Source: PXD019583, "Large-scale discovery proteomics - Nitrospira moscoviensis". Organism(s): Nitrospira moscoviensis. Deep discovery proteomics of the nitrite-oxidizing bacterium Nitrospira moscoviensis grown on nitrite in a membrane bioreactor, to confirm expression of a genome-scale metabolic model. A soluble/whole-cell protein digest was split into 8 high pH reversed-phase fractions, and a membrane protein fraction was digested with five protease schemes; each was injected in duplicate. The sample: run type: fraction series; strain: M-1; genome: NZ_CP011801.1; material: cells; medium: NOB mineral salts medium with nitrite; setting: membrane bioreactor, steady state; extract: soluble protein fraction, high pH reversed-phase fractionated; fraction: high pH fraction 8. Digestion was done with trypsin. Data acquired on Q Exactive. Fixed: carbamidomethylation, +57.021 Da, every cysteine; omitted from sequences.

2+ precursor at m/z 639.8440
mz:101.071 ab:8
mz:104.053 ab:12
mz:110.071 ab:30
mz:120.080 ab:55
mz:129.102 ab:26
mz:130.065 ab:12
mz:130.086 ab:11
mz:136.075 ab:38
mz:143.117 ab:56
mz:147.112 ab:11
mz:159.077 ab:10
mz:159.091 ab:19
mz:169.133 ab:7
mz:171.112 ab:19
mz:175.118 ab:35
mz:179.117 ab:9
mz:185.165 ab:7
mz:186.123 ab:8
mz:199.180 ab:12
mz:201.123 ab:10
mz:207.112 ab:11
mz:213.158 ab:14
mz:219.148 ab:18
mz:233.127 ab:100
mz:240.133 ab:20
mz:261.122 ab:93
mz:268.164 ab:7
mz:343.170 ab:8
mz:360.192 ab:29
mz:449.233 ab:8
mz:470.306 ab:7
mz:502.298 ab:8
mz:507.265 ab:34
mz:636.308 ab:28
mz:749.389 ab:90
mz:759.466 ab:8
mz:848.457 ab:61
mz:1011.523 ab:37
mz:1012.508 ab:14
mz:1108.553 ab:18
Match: GLPYVLEFNAR
Reliability: 0.99
Modified residues: none
Chemical formula: C60H91N15O16
Precursor error: -2.6 ppm
Share of listed intensity explained: 71%
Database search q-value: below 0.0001
Source protein: Phosphoribosylamine--glycine ligase (purD, A0A0K2GC88)
Residues: 277-287
Precursor neutral mass: 1277.673 Da
Stretches of unproven order: G1-L2, F8-A10
Fragment ions: 233.13 = PY-CO internal | 261.12 = PY internal | 749.39 = y6 | 848.46 = y7 | 143.12 = a2 | 120.08 = imm F | 136.08 = imm Y | 1011.52 = y8 | 175.12 = y1 | 507.27 = y4 | 360.19 = PYV internal | 636.31 = y5 | 171.11 = b2 | 213.16 = VL internal | 343.17 = y3-NH3 | 268.16 = b3 | 185.17 = VL-CO internal